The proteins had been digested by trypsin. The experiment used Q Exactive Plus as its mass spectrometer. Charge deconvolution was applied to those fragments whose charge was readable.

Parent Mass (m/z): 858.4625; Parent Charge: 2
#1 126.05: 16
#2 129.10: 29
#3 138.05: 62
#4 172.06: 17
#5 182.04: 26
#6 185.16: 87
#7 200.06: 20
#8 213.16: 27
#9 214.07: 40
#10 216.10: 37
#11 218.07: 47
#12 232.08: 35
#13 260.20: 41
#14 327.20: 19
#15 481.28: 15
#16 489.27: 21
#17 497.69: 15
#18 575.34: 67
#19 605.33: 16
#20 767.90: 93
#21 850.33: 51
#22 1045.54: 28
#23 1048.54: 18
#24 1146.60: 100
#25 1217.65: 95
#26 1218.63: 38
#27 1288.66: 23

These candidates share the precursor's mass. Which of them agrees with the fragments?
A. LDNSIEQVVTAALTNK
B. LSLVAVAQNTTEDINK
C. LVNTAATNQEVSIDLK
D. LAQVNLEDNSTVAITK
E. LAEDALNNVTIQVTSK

Option C.

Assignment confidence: confident, 99%
Peak identities:
mz,ion
260.20,y2
575.34,y5
1045.54,y9
1146.60,y10
1217.65,y11
1288.66,y12
213.16,b2
327.20,b3
129.10,y1-H2O
481.28,b5-H2O
185.16,a2
216.10,internal NT